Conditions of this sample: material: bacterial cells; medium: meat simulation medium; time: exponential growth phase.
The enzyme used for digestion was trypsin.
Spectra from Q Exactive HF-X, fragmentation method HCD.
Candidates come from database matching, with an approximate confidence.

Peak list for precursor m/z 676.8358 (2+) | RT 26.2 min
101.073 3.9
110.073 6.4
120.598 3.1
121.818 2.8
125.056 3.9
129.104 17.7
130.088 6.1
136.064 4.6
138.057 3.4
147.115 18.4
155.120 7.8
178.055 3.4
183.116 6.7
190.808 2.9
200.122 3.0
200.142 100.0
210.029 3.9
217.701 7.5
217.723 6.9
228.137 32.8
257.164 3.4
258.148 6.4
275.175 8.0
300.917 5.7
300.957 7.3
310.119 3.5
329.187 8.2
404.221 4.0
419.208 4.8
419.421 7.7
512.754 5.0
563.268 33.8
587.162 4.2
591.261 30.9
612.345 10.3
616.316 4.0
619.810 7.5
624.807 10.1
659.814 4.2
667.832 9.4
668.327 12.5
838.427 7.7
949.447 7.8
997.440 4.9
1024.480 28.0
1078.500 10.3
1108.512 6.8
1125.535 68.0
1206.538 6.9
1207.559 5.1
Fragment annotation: 147.115 [y(1)] | 275.175 [y(2)] | 404.221 [y(3)] | 838.427 [y(6)] | 1024.480 [y(8)] | 512.754 [y(8)++] | 1125.535 [y(9)] | 563.268 [y(9)++] | 619.810 [y(10)++] | 228.137 [b(2)] | 329.187 [b(3)] | 949.447 [b(8)] | 1078.500 [b(9)] | 1206.538 [b(10)] | 129.104 [y(1)-H2O] | 130.088 [y(1)-NH3] | 257.164 [y(2)-H2O] | 258.148 [y(2)-NH3] | 1108.512 [y(9)-NH3] | 200.142 [a(2)] | 667.832 [p-H2O++] | 668.327 [p-NH3++] | 101.073 [Imm-Q]
Peptide candidates:
#1 NITGEYRDEQK (near certain, 99%)
Modified residues: none | Monoisotopic mass: 1351.6368 Da | Precursor error: +15.0 ppm | Explained intensity: 71% | Bond coverage: 7 of 10 | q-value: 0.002 | Protein match: ATP-dependent zinc metalloprotease FtsH (ftsH, A0A4R9CGJ7) | Position in protein: 66-76 | Measured neutral mass: 1351.657 Da | Peptide ends: one end was not made by the enzyme